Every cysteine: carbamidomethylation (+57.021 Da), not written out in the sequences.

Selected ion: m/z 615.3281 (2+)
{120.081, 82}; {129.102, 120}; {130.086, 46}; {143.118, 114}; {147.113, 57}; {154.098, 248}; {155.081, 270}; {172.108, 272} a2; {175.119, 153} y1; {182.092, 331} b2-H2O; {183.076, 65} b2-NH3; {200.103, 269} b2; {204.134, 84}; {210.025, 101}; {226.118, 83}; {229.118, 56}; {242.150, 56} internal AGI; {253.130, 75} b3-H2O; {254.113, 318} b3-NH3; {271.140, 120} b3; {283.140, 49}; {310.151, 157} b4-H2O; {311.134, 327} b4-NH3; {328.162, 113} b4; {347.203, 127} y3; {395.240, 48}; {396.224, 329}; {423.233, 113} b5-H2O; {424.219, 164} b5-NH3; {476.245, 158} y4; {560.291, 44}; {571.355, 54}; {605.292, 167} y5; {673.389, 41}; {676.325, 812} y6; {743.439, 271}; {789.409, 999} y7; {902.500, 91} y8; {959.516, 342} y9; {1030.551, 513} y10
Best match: QAAGIIAEEATR
Estimated confidence: 0.99
Elemental formula: C51H88N16O19; Bonds covered: 9 of 11; Precursor neutral mass: 1228.642 Da

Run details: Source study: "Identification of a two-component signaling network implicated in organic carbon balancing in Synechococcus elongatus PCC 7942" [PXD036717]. Organism: Synechococcus elongatus PCC 7942 = FACHB-805. Conditions of this sample: strain: PCC 7942; material: cells; genotype: sucrose export strain (CscB-SPS); extract: streptavidin-enriched biotinylated proteins; comparison: RpaA-APEX2 bait versus parent strain without fusion. Peptides were generated by digestion with trypsin. Measured on Q Exactive. Charge deconvolution was applied to those fragments whose charge was readable.